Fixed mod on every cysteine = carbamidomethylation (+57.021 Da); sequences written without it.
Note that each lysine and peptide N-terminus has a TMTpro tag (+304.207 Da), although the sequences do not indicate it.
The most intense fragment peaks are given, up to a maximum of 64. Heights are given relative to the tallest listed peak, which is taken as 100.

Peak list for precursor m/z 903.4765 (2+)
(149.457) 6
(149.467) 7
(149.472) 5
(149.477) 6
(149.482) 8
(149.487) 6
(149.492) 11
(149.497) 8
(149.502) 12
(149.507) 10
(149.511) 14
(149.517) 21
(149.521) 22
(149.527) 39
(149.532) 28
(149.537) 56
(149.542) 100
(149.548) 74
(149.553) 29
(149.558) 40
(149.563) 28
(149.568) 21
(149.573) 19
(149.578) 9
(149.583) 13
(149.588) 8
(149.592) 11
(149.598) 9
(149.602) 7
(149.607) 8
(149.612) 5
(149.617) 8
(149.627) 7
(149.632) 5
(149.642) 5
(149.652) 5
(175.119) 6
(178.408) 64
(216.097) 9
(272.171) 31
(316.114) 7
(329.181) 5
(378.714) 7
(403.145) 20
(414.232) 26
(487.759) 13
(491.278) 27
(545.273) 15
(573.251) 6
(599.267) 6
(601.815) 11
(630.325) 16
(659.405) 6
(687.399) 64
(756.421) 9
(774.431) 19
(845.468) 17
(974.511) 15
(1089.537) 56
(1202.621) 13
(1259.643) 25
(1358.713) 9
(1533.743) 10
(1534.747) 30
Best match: GEPVSAEDLGVSGALT, probability 0.99
Elemental formula: C71[13C]7H129N17[15N]2O29
Monoisotopic mass: 1804.9379 Da
Precursor error: +0.3 ppm
Bonds covered: 9 of 15
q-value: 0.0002
Protein: C-1-tetrahydrofolate synthase, cytoplasmic (MTHFD1, P11586)
Residues: 597-612
Taxon: Homo sapiens
Measured neutral mass: 1804.938 Da
Explained peaks: b2 491.278; b4 687.399; b5 774.431; b6 845.468; b7 974.511; b8 1089.537; b9 1202.621; b10 1259.643; b11 1358.713; b5-H2O 756.421; a4 659.405; int. SGA 216.097; int. AED 316.114; int. SGAL 329.181; int. SAED 403.145; int. PVSAED 599.267

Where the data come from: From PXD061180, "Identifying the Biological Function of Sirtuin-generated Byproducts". The sample under study is from Homo sapiens. Sample details: strain: HCT116; material: cell lysate; extract: soluble fraction after 48-58 °C heat gradient; multiplexed treatments: water control, O-acetyl-ADP-ribose, ADP-ribose, nicotinamide, NAD, AMP (1 mM each). Proteolysis: trypsin. Which instrument and fragmentation? Orbitrap Fusion Lumos and HCD.